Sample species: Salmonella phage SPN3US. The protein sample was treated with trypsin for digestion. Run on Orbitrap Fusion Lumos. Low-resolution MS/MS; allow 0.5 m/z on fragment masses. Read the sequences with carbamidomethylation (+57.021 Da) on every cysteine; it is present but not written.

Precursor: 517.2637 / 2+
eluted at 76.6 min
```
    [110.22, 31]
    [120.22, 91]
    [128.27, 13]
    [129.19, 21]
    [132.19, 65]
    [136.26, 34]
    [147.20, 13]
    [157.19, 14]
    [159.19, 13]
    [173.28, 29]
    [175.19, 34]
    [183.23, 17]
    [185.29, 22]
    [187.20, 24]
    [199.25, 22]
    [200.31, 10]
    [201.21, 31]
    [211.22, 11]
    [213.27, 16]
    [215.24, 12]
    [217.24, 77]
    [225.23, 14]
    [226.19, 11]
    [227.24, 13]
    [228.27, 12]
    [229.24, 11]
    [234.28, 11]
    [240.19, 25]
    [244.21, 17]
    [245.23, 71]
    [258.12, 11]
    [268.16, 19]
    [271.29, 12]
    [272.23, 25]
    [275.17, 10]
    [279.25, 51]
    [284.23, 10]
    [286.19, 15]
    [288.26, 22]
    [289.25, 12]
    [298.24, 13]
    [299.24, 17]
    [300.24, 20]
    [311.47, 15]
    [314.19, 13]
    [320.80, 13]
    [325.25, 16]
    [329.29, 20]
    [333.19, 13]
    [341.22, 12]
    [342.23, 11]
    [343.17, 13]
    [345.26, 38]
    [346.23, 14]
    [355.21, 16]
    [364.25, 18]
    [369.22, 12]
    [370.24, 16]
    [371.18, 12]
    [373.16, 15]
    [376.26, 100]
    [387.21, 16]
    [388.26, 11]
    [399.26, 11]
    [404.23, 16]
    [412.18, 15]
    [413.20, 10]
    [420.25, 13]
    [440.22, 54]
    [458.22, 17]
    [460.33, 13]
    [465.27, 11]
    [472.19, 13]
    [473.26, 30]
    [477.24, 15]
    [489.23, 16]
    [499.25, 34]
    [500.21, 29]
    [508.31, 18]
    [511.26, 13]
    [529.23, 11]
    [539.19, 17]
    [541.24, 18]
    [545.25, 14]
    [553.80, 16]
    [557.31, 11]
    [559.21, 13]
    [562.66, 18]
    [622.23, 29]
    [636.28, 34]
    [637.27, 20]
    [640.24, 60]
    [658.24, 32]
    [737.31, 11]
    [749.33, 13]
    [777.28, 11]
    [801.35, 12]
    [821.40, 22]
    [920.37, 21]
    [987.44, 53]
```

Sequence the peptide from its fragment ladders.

Precursor m/z 517.2637, charge 2+, neutral mass 1032.513 Da.

From a start of water plus a proton (19.018), the y ions read from the C-terminal end:
y1 132.19: +113.17 = L/I
y2 279.25: +147.06 = F
y3 376.26: +97.01 = P
y4 477.24: +100.98 = T
Intact peptide (MH+) less the final y ion: 556.28 = a gap of unknown composition

Reading from the N-terminal end, the b series starts at a proton (1.007):
b? 187.20: +186.19 = maybe W, or A + D, or E + G, or S + V; order not shown
b? 286.19: +98.99 = V
b? 343.17: +56.98 = G
b? 458.22: +115.05 = D
b? 557.31: +99.09 = V
b? 658.24: +100.93 = T
MH+ - H2O - last b ion: 357.27 = a gap of unknown composition

These singly charged ions give only part of the sequence: <gap 186.19>VGDVTPFL. Mass does not tell L from I, so L stands for either.

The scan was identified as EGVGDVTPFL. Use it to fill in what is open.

186.19 Da is EG, whose residues add up to 186.064.
Peptide mass: 1032.513 Da (calculated).

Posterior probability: 0.99
Fragment annotation: 376.26 y_3, 120.22 F immonium, 132.19 y_1, 440.22 b_5-H2O, 279.25 y_2, 658.24 b_7, 187.20 b_2, 268.16 b_3-H2O, 508.31 precursor-H2O++, 458.22 b_5, 325.25 b_4-H2O, 286.19 b_3, 477.24 y_4, 159.19 a_2, 343.17 b_4, 258.12 a_3, 557.31 b_6